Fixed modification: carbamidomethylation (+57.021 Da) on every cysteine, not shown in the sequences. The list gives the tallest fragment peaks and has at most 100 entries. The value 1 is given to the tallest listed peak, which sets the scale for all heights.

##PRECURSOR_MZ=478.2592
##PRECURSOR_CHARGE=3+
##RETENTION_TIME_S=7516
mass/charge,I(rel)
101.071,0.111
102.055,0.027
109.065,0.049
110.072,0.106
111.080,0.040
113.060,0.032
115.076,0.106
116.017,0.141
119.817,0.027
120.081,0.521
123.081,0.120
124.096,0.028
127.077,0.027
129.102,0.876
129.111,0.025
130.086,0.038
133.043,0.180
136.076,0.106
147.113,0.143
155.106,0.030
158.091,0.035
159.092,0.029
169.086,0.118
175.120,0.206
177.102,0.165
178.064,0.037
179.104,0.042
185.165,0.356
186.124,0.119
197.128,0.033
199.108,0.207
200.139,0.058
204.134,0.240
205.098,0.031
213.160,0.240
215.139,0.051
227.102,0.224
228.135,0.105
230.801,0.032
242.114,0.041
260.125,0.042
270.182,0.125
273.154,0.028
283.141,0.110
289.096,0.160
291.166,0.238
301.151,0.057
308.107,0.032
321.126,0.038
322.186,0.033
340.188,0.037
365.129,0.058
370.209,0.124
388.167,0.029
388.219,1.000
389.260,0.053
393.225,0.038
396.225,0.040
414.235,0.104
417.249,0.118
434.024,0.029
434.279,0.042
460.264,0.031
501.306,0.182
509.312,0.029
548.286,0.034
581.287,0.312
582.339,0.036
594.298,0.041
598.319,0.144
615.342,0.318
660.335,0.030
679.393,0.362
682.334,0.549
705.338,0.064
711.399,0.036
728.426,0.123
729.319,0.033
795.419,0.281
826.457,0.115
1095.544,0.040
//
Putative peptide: VLGFCQLNLPSGK
ID confidence: 0.99
Other possibilities: n/a
PTMs: only the fixed ones | Calculated monoisotopic mass: 1431.7544 Da | Error: +0.9 ppm | Intensity explained: 52% | Bond coverage: 10 of 12 | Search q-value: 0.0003 | Protein's organism: Mus musculus | Residues the ladder does not order: V1-L2, C5-Q6
Fragment annotation: 101.071 [immonium Q], 120.081 [immonium F], 129.102 [y1-H2O], 130.086 [y1-NH3], 133.043 [immonium C(cam)], 147.113 [y1], 185.165 [a2], 186.124 [y2-H2O], 204.134 [y2], 213.160 [b2], 242.114 [int. PSG], 270.182 [b3], 273.154 [y3-H2O], 291.166 [y3], 365.129 [int. GFC], 370.209 [y4-H2O], 388.219 [y4], 417.249 [b4], 501.306 [y5], 598.319 [y6-NH3], 615.342 [y6], 705.338 [b6], 711.399 [y7-NH3], 728.426 [y7]

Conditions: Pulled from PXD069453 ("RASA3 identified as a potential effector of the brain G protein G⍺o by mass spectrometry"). Material from Mus musculus was analysed. Experimental condition: material: whole brain lysate immunoprecipitate; treatment: anti-Gαo IP, GTPγS; dose: 100 µM nucleotide; extract: gel plug in-gel tryptic digest. The protease here was trypsin. Run on Q Exactive Plus, fragmented with HCD.